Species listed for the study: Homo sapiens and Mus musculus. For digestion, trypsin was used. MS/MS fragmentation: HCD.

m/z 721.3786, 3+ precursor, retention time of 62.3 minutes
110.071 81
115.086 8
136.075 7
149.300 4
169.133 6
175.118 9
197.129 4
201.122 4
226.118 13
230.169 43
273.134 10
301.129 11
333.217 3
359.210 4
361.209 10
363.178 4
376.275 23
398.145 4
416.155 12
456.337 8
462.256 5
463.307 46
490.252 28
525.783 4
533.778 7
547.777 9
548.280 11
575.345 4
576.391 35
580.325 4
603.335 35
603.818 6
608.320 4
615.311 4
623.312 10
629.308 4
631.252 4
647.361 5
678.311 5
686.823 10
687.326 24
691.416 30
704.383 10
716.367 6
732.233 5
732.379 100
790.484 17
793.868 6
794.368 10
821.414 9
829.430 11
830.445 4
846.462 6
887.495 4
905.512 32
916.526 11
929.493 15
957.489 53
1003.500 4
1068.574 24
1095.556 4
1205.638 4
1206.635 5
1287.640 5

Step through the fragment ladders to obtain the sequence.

The precursor at m/z 721.3786, charge 3+, has a neutral mass of 2161.114 Da.

Series: y; read from: C-terminus; start: water plus a proton (19.018):
y1 376.275: +357.257 = K(+229.16)
y2 463.307: +87.032 = S
y3 576.391: +113.084 = L/I
y4 691.416: +115.025 = D
y5 790.484: +99.068 = V
y6 905.512: +115.028 = D
y7 1068.574: +163.062 = Y
y8 1205.638: +137.064 = H
Delta (MH+ - last y): 956.48 = a stretch that the mass alone does not identify

b ladder, read from the N-terminal end, beginning with a proton (1.007):
b1 361.209: +360.202 = M with the terminal +229.16
b2 490.252: +129.043 = E
b3 603.335: +113.083 = L/I
b4 732.379: +129.044 = E
b5 829.430: +97.051 = P
b6 957.489: +128.059 = Q

This spectrum was matched to [TMT6plex]-MELEPQHYDVDISK[TMT6plex], which has a computed mass of 2161.113 Da. These steps cannot tell L from I.

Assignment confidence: 99%
Assigned peaks: 110.07 immonium H, 136.08 immonium Y, 201.12 int(IS), 226.12 int(PQ), 230.17 tag ion, 273.13 int(HY-CO), 301.13 int(HY), 333.22 a1, 361.21 b1, 363.18 int(PQH), 376.28 y1, 416.16 int(HYD), 462.26 a2, 463.31 y2, 490.25 b2, 525.78 y7-H2O²⁺, 547.78 b7²⁺, 548.28 b7²⁺+i, 575.35 a3, 576.39 y3, 603.34 b3, 629.31 b8²⁺, 678.31 b9-NH3²⁺, 686.82 b9²⁺, 691.42 y4, 704.38 a4, 732.38 b4, 790.48 y5, 793.87 b11²⁺, 794.37 b11²⁺+i, 829.43 b5, 887.50 y6-H2O, 905.51 y6, 929.49 a6, 957.49 b6, 1068.57 y7, 1205.64 y8, 1206.64 y8+i